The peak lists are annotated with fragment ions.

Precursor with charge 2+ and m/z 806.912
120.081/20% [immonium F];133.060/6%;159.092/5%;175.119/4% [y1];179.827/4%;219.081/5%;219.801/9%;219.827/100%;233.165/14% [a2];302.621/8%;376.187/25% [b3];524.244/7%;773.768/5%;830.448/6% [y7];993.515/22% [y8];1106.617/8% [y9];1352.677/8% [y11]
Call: FLDMIYNNILNSR
Match probability: 0.99
Modifications: none | Elemental formula: C72H113N19O21S | Calculated monoisotopic mass: 1611.8079 Da | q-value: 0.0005 | Source protein: WD repeat-containing protein, putative (PF3D7_1410300, Q8ILZ2) | Precursor neutral mass: 1611.809 Da

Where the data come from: Organism of origin: Plasmodium falciparum 3D7. The study identifies interaction partners of Plasmodium falciparum Cullin-2 by anti-HA immunoprecipitation and mass spectrometry. Parasites expressing HA-tagged Cullin-2 (cDDHA knock-in, kept on trimethoprim) were compared with wild-type parasite control immunoprecipitates in three experiments. The sample: material: asexual blood-stage parasites (saponin-isolated); genotype: PfCullin-2-cDDHA knock-in (HA-tagged); treatment: bait PfCullin-2-HA; extract: anti-HA immunoprecipitate. The protease used was trypsin. Instrument and fragmentation method: Q Exactive HF, HCD.